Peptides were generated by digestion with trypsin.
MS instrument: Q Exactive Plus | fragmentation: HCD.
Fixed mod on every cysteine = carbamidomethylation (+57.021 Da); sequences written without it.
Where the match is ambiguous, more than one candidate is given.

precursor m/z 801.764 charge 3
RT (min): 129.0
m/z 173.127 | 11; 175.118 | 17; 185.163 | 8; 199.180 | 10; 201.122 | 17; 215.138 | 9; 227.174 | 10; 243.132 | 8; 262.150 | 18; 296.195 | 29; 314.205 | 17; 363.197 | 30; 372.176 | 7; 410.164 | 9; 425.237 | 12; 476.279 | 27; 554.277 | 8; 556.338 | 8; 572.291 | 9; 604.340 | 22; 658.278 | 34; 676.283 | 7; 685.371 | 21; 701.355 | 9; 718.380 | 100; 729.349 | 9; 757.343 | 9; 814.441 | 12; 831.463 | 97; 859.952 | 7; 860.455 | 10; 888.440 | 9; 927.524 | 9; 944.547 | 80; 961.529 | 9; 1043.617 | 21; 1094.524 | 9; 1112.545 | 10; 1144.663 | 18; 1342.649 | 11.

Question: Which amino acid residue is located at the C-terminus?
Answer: R = arginine.

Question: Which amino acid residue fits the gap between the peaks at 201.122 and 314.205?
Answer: The peaks are 113.083 apart, matching leucine or isoleucine (L/I) with residue mass 113.084.

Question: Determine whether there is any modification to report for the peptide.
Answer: Yes, report deamidation on N9.

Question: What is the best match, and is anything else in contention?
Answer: LSLLEEPGN[+0.9840]GTFTVILNQLTSR - fairly high

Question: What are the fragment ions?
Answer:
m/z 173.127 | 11 a2; 175.118 | 17 y1; 185.163 | 8 ?; 199.180 | 10 int LL-CO; 201.122 | 17 b2; 215.138 | 9 int LT; 227.174 | 10 int LL; 243.132 | 8 int LE; 262.150 | 18 y2; 296.195 | 29 b3-H2O; 314.205 | 17 b3; 363.197 | 30 y3; 372.176 | 7 int LEE; 410.164 | 9 ?; 425.237 | 12 ?; 476.279 | 27 y4; 554.277 | 8 ?; 556.338 | 8 ?; 572.291 | 9 ?; 604.340 | 22 y5; 658.278 | 34 ?; 676.283 | 7 ?; 685.371 | 21 b6; 701.355 | 9 y6-NH3; 718.380 | 100 y6; 729.349 | 9 ?; 757.343 | 9 ?; 814.441 | 12 y7-NH3; 831.463 | 97 y7; 859.952 | 7 y16²⁺; 860.455 | 10 y16²⁺ M+1; 888.440 | 9 ?; 927.524 | 9 y8-NH3; 944.547 | 80 y8; 961.529 | 9 ?; 1043.617 | 21 y9; 1094.524 | 9 b11-H2O; 1112.545 | 10 b11; 1144.663 | 18 y10; 1342.649 | 11 b13-H2O.